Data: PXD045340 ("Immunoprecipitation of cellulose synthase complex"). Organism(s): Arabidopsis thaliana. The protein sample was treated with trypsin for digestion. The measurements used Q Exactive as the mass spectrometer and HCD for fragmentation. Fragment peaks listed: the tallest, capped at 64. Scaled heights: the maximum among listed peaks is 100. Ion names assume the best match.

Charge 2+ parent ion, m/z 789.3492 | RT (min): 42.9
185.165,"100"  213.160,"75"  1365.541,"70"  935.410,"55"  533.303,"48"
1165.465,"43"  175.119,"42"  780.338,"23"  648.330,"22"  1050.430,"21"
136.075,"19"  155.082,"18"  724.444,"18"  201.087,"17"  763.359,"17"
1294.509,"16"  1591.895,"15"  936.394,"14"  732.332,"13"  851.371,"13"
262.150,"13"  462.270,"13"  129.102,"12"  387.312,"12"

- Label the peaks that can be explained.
  185.165 is a2, 213.160 is b2, 1365.541 is y13, 935.410 is y9, 533.303 is y5, 1165.465 is y11, 175.119 is y1, 780.338 is precursor-H2O 2+, 648.330 is y6, 1050.430 is y10, 201.087 is internal AE, 763.359 is y7, 1294.509 is y12, 262.150 is y2, 462.270 is y4

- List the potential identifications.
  {"IVAEDDGDDDASISR": "99%"}

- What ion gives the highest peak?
  mz=185.165; ion=a2; description=the first 2 residues (IV), charge 1+, minus CO

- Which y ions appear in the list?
  y1, y2, y4, y5, y6, y7, y9, y10, y11, y12 and y13.